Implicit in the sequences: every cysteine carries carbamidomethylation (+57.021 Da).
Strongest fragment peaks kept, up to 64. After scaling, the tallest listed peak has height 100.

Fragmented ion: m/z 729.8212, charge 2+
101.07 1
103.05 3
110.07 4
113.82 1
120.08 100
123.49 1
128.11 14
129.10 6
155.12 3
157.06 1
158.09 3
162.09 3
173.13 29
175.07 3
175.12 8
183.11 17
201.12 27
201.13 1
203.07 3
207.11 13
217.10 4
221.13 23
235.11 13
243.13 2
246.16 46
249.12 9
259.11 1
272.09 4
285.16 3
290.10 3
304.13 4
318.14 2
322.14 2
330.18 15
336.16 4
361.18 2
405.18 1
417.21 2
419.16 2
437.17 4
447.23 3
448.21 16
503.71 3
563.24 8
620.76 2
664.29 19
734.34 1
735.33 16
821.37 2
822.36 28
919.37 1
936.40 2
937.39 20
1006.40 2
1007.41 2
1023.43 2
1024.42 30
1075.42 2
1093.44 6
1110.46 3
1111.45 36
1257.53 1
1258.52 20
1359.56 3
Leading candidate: VTFSSDSATDSN(+0.98)AR - 0.99
Mods: deamidation on N12; Calculated monoisotopic mass: 1457.6270 Da; Precursor mass error: +0.6 ppm; Share of listed intensity explained: 90%; Bond coverage: 13 of 13; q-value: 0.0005; Source protein: Membrane-associated protease 1 (RIL182_02786, C7GEF0); Residues: 24-37; Protein's organism: Roseburia intestinalis
Peak annotations: F immonium at 120.08, int. SS-H2O at 157.06, y1-NH3+ at 158.09, a2+ at 173.13, int. SS at 175.07, y1+ at 175.12, b2-H2O+ at 183.11, b2+ at 201.12, int. SD at 203.07, int. FS-CO at 207.11, int. FS-H2O at 217.10, int. TF-CO at 221.13, int. FS at 235.11, y2+ at 246.16, int. TF at 249.12, int. SSD-H2O at 272.09, int. SSD at 290.10, int. FSS-H2O at 304.13, int. TFS-H2O at 318.14, int. FSS at 322.14, b3-H2O+ at 330.18, int. TFS at 336.16, y3+ at 361.18, b4-H2O+ at 417.21, int. FSSD at 437.17, y4+ at 448.21, y10-H2O++ at 503.71, y5+ at 563.24, y12-H2O++ at 620.76, y6+ at 664.29, y7+ at 735.33, y8+ at 822.36, y9-H2O+ at 919.37, y9+ at 937.39, y10-H2O+ at 1006.40, y10-H2O+ isotope at 1007.41, y10+ at 1024.42, y11-H2O+ at 1093.44, y11+ at 1111.45, y12+ at 1258.52, y13+ at 1359.56

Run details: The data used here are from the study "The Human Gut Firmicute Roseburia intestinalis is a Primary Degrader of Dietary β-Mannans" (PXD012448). The sample was taken from Roseburia intestinalis L1-82. The sample: strain: L1-82; genome: PRJNA30005; medium: YCFA with 0.5% acetylated galactoglucomannan; time: mid-exponential phase. Protein digestion was performed with trypsin. These are HCD spectra acquired on Q Exactive.